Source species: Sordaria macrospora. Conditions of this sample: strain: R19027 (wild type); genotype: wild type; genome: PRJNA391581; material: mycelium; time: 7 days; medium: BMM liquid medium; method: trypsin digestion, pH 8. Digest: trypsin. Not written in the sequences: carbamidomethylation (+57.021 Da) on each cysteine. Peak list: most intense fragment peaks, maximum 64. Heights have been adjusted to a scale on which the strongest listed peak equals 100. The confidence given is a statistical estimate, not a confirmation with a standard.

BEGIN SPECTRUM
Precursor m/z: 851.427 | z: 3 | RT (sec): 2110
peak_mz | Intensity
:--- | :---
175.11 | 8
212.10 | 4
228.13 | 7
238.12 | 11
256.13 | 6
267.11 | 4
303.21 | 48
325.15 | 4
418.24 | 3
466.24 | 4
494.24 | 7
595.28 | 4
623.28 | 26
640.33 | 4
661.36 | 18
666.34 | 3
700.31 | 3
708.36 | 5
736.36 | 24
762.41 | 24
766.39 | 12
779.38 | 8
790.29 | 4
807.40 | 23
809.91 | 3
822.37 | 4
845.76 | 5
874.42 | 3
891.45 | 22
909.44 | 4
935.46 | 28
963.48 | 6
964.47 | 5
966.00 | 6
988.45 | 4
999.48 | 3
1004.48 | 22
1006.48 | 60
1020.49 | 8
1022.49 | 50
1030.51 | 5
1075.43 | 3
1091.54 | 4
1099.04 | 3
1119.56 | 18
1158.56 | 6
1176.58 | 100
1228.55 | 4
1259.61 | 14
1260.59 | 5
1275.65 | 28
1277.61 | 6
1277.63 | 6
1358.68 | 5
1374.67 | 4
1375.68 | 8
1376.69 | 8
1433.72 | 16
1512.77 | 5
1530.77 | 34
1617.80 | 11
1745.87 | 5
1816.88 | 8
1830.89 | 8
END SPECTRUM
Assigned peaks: none made
Sequences that fit: not identified
Measured neutral mass: 2551.259 Da